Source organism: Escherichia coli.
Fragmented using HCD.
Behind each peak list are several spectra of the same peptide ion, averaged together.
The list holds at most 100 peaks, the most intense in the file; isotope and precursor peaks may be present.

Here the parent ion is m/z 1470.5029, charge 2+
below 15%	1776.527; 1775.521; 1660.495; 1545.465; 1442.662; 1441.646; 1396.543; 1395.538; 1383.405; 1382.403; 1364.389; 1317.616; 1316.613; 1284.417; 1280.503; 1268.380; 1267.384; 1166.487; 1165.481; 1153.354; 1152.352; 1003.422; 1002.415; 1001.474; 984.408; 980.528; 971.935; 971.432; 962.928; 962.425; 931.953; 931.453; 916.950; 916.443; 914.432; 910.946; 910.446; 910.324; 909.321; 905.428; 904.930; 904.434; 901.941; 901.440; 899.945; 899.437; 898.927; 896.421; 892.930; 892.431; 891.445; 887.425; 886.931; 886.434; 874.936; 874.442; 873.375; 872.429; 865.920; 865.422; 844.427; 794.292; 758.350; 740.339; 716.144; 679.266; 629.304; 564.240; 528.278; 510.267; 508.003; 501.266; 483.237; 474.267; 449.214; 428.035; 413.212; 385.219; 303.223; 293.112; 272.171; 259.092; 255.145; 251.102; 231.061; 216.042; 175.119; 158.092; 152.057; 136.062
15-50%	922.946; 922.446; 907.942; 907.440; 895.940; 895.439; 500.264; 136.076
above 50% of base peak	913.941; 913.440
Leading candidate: RYEDDDDY(+79.97)DDYDDYEDEEPMPR (0.99)
Molecular formula: C119H159N28O56PS
Calculated monoisotopic mass: 2938.9913 Da
Explained intensity: 28%
Protein match: Penicillin-binding protein 1B (mrcB, P02919)
Location: 27-48
Residues whose order the peaks leave open: R1-E3, P19-M20
Identified fragments: [(175.119, "y_1"), (272.171, "y_2"), (500.264, "y_4"), (629.304, "y_5"), (758.350, "y_6"), (873.375, "y_7"), (1002.415, "y_8"), (1165.481, "y_9"), (1280.503, "y_10"), (1395.538, "y_11"), (449.214, "b_3"), (564.240, "b_4"), (679.266, "b_5"), (794.292, "b_6"), (909.321, "b_7"), (1152.352, "b_8"), (1267.384, "b_9"), (1382.403, "b_10"), (1545.465, "b_11"), (1660.495, "b_12"), (1775.521, "b_13"), (158.092, "y_1-NH3"), (255.145, "y_2-NH3"), (483.237, "y_4-NH3"), (740.339, "y_6-H2O"), (984.408, "y_8-H2O"), (1364.389, "b_10-H2O"), (136.076, "Y immonium"), (216.042, "Y(ph) immonium"), (501.266, "y_4 iso1"), (910.324, "b_7 iso1"), (1003.422, "y_8 iso1"), (1153.354, "b_8 iso1"), (1166.487, "y_9 iso1"), (1268.380, "b_9 iso1"), (1383.405, "b_10 iso1"), (1396.543, "y_11 iso1"), (1776.527, "b_13 iso1")]